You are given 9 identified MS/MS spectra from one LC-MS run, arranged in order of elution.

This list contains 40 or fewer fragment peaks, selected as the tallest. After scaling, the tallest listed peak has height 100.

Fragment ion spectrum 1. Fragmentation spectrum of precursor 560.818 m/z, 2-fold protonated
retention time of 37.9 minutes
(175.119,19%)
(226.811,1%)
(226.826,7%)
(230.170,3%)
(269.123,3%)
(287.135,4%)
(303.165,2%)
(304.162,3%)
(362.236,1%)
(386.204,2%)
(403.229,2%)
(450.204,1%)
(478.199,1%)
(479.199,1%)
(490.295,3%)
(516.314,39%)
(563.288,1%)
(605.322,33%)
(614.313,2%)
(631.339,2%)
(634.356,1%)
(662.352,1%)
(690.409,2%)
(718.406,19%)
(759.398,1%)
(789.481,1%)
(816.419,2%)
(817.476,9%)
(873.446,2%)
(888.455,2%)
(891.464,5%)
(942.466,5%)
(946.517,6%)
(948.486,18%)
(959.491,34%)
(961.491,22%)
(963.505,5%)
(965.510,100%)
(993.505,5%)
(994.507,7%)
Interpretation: [TMTpro]-GQDLVER (prob. 0.99)
Peak labels:
  175.119 y1
  287.135 y2-NH3
  304.162 y2
  362.236 b1
  386.204 y3-NH3
  403.229 y3
  490.295 b2
  516.314 y4
  605.322 b3
  614.313 y5-NH3
  631.339 y5
  690.409 a4
  718.406 b4
  759.398 y6
  789.481 a5
  817.476 b5
  946.517 b6

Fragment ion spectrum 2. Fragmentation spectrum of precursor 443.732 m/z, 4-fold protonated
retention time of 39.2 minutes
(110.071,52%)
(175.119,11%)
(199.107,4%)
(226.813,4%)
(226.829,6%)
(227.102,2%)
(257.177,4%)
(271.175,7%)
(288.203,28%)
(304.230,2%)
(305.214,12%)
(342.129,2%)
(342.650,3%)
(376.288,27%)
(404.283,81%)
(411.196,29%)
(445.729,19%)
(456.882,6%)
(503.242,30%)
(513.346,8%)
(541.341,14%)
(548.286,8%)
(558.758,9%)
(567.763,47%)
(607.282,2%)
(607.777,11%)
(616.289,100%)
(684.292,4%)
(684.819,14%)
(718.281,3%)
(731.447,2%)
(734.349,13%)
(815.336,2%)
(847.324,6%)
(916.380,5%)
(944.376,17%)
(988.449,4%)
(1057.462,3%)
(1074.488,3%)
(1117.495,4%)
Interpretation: [TMTpro]-VHPEDRGEMELR (prob. 0.99)
Peak labels:
  110.071 immonium H
  175.119 y1
  199.107 internal PE-CO
  227.102 internal PE
  271.175 b2^2
  288.203 y2
  305.214 whole tag
  342.129 internal PED
  376.288 a1
  404.283 b1
  411.196 y10^3
  445.729 y7^2
  456.882 y11^3
  503.242 y8^2
  513.346 a2
  541.341 b2
  548.286 y4
  558.758 y9-H2O^2
  567.763 y9^2
  607.282 y10-H2O^2
  607.777 y10-NH3^2
  616.289 y10^2
  684.292 internal PEDRGE
  684.819 y11^2
  734.349 y6
  988.449 y8-NH3
  1117.495 y9-NH3

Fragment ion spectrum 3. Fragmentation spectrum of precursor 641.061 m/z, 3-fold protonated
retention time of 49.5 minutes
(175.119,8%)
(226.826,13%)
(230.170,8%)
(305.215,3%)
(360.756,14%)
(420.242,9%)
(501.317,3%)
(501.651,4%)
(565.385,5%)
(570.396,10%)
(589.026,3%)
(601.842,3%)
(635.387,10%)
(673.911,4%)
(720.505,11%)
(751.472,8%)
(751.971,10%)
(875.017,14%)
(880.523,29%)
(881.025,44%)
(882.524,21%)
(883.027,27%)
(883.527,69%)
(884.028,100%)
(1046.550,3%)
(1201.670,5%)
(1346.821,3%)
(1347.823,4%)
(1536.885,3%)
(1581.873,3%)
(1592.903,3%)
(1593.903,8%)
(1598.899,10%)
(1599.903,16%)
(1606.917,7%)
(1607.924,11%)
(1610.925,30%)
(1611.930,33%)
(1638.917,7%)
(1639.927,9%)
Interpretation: [TMTpro]-DFK[TMTpro]SDIK[TMTpro]R (prob. 0.90)
Peak labels:
  175.119 y1
  305.215 whole tag
  360.756 y3^2
  420.242 b1
  501.317 y7^3
  501.651 y7^3 13C
  635.387 p-NH3^3
  720.505 y3
  751.472 y7^2
  751.971 y7^2 13C
  1201.670 b5

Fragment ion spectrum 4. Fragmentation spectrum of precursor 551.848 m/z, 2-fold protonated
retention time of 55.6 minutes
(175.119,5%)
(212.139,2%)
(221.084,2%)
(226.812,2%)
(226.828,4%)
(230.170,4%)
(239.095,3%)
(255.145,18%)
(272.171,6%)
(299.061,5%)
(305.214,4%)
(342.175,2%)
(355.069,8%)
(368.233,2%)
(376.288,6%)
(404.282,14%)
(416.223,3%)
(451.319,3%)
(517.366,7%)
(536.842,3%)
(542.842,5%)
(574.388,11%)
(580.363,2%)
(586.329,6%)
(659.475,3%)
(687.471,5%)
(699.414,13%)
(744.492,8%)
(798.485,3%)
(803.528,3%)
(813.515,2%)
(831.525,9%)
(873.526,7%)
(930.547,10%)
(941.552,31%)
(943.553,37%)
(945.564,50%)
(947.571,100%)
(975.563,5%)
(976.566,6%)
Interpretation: [TMTpro]-VIGIGSPR (prob. 0.99)
Peak labels:
  175.119 y1
  255.145 y2-NH3
  272.171 y2
  305.214 whole tag
  342.175 y3-NH3
  376.288 a1
  404.282 b1
  416.223 y4
  517.366 b2
  542.842 p-H2O^2
  574.388 b3
  586.329 y6
  659.475 a4
  687.471 b4
  699.414 y7
  744.492 b5
  803.528 a6
  813.515 b6-H2O
  831.525 b6

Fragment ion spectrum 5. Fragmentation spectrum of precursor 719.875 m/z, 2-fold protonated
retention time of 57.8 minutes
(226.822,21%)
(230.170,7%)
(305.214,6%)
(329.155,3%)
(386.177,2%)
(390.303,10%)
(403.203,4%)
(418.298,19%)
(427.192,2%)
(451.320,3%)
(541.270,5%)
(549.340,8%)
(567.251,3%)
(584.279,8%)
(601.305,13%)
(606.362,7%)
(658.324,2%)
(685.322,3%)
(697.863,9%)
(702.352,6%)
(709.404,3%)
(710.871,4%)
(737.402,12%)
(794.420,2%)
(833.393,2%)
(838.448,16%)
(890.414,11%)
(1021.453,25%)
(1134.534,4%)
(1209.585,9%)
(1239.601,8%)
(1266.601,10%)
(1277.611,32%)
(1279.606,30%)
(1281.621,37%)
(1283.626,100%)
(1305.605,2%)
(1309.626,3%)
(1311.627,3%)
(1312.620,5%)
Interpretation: [TMTpro]-LMGMTPTGNGR (prob. 0.99)
Peak labels:
  305.214 whole tag
  329.155 y3-NH3
  386.177 y4-NH3
  390.303 a1
  403.203 y4
  418.298 b1
  427.192 internal PTGNG
  549.340 b2
  584.279 y6-NH3
  601.305 y6
  606.362 b3
  685.322 y7-NH3
  702.352 y7
  709.404 a4
  710.871 p-H2O^2
  737.402 b4
  833.393 y8
  838.448 b5
  890.414 y9
  1021.453 y10

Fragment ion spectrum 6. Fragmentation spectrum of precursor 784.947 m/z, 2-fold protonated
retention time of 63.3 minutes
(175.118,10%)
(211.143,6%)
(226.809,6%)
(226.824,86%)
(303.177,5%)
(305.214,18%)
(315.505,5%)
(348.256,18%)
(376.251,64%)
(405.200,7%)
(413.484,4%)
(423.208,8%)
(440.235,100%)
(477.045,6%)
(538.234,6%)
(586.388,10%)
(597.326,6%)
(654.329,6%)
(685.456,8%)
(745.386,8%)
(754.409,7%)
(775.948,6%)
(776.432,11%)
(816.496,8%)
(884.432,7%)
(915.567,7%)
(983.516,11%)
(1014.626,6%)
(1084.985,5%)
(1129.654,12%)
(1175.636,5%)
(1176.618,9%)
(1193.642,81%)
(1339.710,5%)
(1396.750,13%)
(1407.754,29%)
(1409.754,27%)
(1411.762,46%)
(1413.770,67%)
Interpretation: [TMTpro]-APLVMVVDHQR (prob. 0.99)
Peak labels:
  175.118 y1
  211.143 internal PL
  303.177 y2
  305.214 whole tag
  348.256 a1
  376.251 b1
  423.208 y3-NH3
  440.235 y3
  538.234 y4-NH3
  586.388 b3
  597.326 y10^2
  654.329 y5
  685.456 b4
  775.948 p-H2O^2
  776.432 p-NH3^2
  816.496 b5
  884.432 y7
  915.567 b6
  983.516 y8
  1014.626 b7
  1129.654 b8
  1175.636 y10-H2O
  1176.618 y10-NH3
  1193.642 y10

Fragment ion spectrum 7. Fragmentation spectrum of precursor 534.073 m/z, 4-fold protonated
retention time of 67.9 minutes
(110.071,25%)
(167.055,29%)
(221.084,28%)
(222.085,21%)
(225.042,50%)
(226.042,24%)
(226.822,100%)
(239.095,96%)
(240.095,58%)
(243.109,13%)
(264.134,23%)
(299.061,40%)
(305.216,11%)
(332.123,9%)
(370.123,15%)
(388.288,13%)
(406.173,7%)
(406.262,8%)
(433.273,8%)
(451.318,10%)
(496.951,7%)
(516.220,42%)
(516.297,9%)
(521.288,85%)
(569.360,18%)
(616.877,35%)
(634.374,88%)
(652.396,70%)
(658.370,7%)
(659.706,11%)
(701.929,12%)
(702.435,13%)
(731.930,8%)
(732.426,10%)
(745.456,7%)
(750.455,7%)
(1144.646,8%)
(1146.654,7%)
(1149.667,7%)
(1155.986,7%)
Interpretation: [TMTpro]-TDIPVAGGAVK[TMTpro]PLMR (prob. 0.99)
Peak labels:
  305.216 whole tag
  406.262 b1
  516.297 y4
  521.288 b2
  616.877 y9^2
  634.374 b3
  652.396 y10^2
  701.929 y11^2
  702.435 y11^2 13C
  750.455 y12^2

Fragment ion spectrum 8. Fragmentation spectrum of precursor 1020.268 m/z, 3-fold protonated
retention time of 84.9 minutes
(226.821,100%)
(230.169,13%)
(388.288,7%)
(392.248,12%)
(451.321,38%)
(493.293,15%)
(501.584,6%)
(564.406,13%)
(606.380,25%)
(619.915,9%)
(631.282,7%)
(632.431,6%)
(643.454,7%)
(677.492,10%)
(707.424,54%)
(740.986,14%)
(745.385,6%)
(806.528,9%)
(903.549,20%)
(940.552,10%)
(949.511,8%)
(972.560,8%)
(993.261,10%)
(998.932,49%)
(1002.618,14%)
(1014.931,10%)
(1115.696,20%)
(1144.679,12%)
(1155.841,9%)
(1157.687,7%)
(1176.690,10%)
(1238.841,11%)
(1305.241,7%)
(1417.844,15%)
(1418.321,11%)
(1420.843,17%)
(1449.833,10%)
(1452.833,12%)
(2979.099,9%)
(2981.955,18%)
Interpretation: [TMTpro]-STLTPVVISNM[Oxidation]DEIK[TMTpro]ELIK[TMTpro] (prob. 0.99)
Peak labels:
  392.248 b1
  451.321 y1
  493.293 b2
  564.406 y2
  606.380 b3
  619.915 y5^2
  677.492 y3
  707.424 b4
  740.986 y7^2
  806.528 y4
  903.549 b6
  940.552 y11-CH4SO^2
  972.560 y11^2
  998.932 p-CH4SO^3
  1002.618 b7
  1115.696 b8
  1176.690 y15^2
  1238.841 y5

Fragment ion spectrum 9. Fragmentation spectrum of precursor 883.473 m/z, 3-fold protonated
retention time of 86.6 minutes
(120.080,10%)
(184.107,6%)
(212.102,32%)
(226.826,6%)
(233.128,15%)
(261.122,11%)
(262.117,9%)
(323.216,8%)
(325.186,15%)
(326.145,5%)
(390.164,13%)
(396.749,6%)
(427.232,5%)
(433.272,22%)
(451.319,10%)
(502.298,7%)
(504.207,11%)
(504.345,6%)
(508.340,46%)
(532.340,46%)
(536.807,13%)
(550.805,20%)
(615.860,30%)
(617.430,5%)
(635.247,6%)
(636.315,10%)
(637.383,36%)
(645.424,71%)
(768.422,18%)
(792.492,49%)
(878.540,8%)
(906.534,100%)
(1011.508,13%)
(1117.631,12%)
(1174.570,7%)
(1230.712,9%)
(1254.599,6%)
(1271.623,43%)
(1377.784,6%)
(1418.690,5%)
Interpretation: [TMTpro]-QVIFNPNLFPYENMEGK[TMTpro] (prob. 0.99)
Peak labels:
  120.080 immonium F
  184.107 internal NP-CO
  212.102 internal NP
  233.128 internal PY-CO
  261.122 internal PY
  262.117 internal FN
  325.186 internal PNL
  326.145 internal NPN
  390.164 internal PYE
  433.272 b1
  451.319 y1
  504.207 internal PYEN
  504.345 a2
  508.340 y2
  532.340 b2
  617.430 a3
  635.247 internal PYENM
  636.315 y8^2
  637.383 y3
  645.424 b3
  768.422 y4
  792.492 b4
  878.540 a5
  906.534 b5
  1011.508 y6
  1117.631 b7
  1174.570 y7
  1230.712 b8
  1254.599 y8-NH3
  1271.623 y8
  1377.784 b9
  1418.690 y9

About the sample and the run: Protease: trypsin. Data were collected on Orbitrap Fusion Lumos.